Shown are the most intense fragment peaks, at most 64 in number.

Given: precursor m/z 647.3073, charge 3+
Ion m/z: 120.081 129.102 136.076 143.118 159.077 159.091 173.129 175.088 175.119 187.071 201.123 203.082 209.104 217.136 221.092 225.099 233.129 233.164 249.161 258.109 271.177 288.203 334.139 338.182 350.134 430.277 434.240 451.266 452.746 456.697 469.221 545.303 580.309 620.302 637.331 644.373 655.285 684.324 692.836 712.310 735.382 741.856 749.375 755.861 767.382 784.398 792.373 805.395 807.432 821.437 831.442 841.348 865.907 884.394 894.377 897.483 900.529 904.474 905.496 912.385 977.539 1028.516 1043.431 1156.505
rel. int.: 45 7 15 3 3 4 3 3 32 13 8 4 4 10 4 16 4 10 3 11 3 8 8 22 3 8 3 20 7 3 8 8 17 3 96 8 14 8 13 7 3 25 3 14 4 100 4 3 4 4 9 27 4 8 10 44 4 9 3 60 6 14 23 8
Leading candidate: SHLMGEGEAMLFGEYIR, probability 99%
Modifications: none
Elemental formula: C85H130N22O26S2
Theoretical neutral mass: 1938.8968 Da
Precursor error: +1.7 ppm
Share of listed intensity explained: 76%
Backbone bonds with an ion: 14 of 16
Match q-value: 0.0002
Protein's organism: Mycobacterium tuberculosis
Precursor neutral mass: 1938.900 Da
Order not fixed by the main ion series: S1-H2, G5-E6
Interpreted peaks:
- F immonium, 120.08
- Y immonium, 136.08
- internal GE-CO, 159.08
- internal AM-CO, 175.09
- y1, 175.12
- internal GE, 187.07
- internal AM, 203.08
- b2, 225.10
- internal GEA, 258.11
- y2-NH3, 271.18
- y2, 288.20
- internal FGE, 334.14
- b3, 338.18
- internal GEY, 350.13
- y3-NH3, 434.24
- y3, 451.27
- b9^2, 456.70
- b4, 469.22
- y4, 580.31
- y5-NH3, 620.30
- y5, 637.33
- b6, 655.29
- b7, 712.31
- y6, 784.40
- b8, 841.35
- a9, 884.39
- b9-H2O, 894.38
- y7, 897.48
- b9, 912.39
- y8, 1028.52
- b10, 1043.43
- b11, 1156.51

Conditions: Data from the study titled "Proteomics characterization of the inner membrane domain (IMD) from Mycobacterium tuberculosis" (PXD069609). Sample: Mycobacterium tuberculosis TBR27. The sample: material: inner membrane domain fraction; medium: Middlebrook 7H9 with OADC. The proteins were cleaved with trypsin. Source instrument: Q Exactive.